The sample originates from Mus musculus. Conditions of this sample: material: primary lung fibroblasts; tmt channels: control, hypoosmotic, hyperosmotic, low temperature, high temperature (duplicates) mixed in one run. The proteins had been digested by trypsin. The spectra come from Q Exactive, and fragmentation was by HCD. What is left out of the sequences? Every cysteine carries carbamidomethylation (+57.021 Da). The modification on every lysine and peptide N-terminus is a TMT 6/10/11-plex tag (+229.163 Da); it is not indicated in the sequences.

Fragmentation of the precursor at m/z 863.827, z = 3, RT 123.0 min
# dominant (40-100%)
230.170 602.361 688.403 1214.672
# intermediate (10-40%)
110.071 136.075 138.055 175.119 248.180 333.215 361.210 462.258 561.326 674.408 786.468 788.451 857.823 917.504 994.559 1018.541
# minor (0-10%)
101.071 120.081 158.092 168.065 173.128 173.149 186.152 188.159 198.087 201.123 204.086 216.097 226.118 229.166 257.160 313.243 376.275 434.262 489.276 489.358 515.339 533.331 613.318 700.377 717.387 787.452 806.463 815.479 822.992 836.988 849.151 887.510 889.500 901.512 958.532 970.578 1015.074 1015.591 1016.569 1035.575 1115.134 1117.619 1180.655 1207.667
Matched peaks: 158.09: y1-NH3, 173.13: int. TV-CO, 175.12: y1, 198.09: int. NT-H2O, 201.12: int. TV, 216.10: int. NT, 230.17: whole tag, 257.16: y2-NH3, 333.22: a1, 361.21: b1, 434.26: a2, 462.26: b2, 489.28: y5, 533.33: a3, 561.33: b3, 602.36: y6, 613.32: int. PTVTVD, 674.41: b4, 688.40: b8^2+, 717.39: y7, 786.47: y13^2+, 787.45: b10^2+, 788.45: b5, 836.99: b11^2+, 857.82: precursor-H2O^3+, 887.51: b12^2+, 889.50: b6, 901.51: y15^2+, 917.50: y9, 958.53: y16^2+, 994.56: b14^2+, 1015.07: y17^2+, 1016.57: y10, 1018.54: b7, 1115.13: y19^2+, 1117.62: y11, 1214.67: y12
Peptide call: MTVLNTEKPTVTVDIGGTVR
Estimated probability: 99%
Other possibilities: none in contention
Elemental formula: C107[13C]8H199N27[15N]2O35S | Theoretical neutral mass: 2588.4613 Da | Bond coverage: 16 of 19 | Precursor neutral mass: 2588.459 Da | Stretches of unproven order: G16-V19